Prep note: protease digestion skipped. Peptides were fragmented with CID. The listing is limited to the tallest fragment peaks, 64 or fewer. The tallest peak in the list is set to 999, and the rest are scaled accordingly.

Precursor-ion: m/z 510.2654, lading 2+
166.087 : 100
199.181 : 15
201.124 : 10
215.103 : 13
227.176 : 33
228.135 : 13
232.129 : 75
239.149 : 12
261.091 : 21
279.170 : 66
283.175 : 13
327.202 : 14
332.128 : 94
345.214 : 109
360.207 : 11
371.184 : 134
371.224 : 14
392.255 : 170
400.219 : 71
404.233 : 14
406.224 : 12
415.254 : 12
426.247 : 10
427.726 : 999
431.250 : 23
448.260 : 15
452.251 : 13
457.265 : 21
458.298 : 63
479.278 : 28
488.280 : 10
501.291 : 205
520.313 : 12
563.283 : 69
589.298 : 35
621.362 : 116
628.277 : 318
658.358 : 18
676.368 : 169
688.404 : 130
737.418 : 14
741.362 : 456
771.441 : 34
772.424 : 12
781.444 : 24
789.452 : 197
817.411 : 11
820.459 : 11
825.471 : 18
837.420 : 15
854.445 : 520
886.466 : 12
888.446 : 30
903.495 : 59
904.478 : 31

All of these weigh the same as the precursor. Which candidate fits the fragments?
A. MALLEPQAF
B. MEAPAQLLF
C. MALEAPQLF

B.

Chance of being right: 99%
Assigned peaks: 166.087 (y1), 199.181 (int LL-CO), 227.176 (int LL), 261.091 (b2), 279.170 (y2), 332.128 (b3), 392.255 (y3), 520.313 (y4), 628.277 (b6), 688.404 (y6), 741.362 (b7), 837.420 (b8-NH3), 854.445 (b8)
Likely co-fragmented peptide: SLAQYLINV [z=2] - 201.124 (b2), 232.129 (y2), 345.214 (y3), 400.219 (b4), 458.298 (y4), 563.283 (b5), 621.362 (y5), 676.368 (b6), 789.452 (b7), 820.459 (y7), 903.495 (b8)